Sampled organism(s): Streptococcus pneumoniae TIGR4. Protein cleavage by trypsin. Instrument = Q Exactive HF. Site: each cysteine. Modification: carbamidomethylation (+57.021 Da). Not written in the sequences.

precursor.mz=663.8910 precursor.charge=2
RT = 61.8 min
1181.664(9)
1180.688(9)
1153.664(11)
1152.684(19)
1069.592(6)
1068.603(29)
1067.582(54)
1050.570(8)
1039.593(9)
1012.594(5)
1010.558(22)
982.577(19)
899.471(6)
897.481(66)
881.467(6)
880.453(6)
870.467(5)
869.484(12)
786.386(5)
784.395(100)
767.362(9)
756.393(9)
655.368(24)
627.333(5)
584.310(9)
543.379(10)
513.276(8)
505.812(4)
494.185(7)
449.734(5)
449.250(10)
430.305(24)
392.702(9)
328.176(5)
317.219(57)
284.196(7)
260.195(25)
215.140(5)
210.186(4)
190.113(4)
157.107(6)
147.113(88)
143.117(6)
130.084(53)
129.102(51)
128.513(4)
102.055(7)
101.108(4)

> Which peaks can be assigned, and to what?
y1 147.113
y2 260.195
y3 317.219
y4 430.305
y5 543.379
b4 513.276
b5 584.310
b6++ 328.176
b7 784.395
b7++ 392.702
b8 897.481
b8++ 449.250
b9 1010.558
b10 1067.582
b11 1180.688
y1-H2O 129.102
y1-NH3 130.084
y11-H2O 1152.684
y11-NH3 1153.664
b7-NH3 767.362
b8-NH3 880.453
b10-NH3 1050.570
a8 869.484
a10 1039.593
precursor-NH3++ 655.368
int(ILG) 284.196
imm. K 101.108
imm. E 102.055

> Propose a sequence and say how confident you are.
1. RVQEAAEILGLK (confident, 99%)

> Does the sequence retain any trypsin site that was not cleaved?
Missed cleavages: 1; C-terminal to R1.

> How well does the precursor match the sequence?
+0.6 ppm, based on a calculated m/z of 663.8906.

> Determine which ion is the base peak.
m/z 784.395 represents b7, namely the first 7 residues (RVQEAAE), charge 1+.